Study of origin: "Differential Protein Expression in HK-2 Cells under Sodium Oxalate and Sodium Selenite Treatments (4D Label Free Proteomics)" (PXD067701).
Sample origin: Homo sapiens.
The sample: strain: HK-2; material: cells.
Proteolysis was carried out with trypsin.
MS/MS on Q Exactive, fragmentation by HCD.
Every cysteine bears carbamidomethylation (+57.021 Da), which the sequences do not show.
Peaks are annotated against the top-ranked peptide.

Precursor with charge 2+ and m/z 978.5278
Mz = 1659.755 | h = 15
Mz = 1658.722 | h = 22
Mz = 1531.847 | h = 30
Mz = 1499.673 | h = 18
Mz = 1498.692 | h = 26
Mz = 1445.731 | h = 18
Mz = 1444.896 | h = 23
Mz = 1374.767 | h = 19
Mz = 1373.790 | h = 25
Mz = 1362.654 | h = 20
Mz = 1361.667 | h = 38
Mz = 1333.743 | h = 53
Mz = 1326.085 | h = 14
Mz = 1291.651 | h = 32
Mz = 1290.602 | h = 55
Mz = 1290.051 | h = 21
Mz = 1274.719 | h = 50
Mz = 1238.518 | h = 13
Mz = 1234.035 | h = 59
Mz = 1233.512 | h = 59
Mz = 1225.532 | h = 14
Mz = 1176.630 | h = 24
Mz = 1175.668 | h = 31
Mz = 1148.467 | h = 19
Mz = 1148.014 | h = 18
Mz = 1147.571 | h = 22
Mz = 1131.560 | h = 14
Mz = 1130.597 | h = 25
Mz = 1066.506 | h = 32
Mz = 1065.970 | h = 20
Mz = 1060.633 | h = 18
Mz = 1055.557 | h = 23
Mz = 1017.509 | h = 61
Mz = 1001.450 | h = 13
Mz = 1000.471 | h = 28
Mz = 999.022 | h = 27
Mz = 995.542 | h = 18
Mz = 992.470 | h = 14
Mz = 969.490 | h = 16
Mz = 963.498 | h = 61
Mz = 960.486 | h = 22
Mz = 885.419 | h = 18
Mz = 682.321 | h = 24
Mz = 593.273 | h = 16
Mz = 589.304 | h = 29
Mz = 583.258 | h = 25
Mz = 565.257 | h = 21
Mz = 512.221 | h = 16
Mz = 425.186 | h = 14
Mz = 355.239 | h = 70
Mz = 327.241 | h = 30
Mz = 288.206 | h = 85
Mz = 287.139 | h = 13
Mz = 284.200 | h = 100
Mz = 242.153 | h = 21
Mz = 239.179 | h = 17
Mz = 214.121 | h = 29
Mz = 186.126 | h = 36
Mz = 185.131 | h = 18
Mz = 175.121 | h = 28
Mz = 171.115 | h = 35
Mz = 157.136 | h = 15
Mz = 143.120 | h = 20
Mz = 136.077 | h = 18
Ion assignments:
y1: 175.121
b4: 425.186
b5: 512.221
b6: 583.258
b7: 682.321
parent-H2O++: 969.490
y9: 1060.633
y10: 1175.668
b12-H2O: 1225.532
y11: 1274.719
y12: 1373.790
y14: 1531.847
Sequences that fit:
  GETHSAVVDFEALNVIVR: fairly high
Modifications: none; Molecular formula: C86H138N24O28; Precursor mass error: +15.2 ppm; Backbone bonds with an ion: 7 of 17; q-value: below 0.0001; Source protein: Telomere-associated protein RIF1 (RIF1, Q5UIP0); Location: 151-168
Likely also present: GLLALGDYMNVQCHACIGGTNVGEDIR/3 at m/z 978.48, with b2 171.115, b3 284.200, y2 288.206, b4 355.239, y9 960.486, y10 1017.509, y11 1130.597, y13 1361.667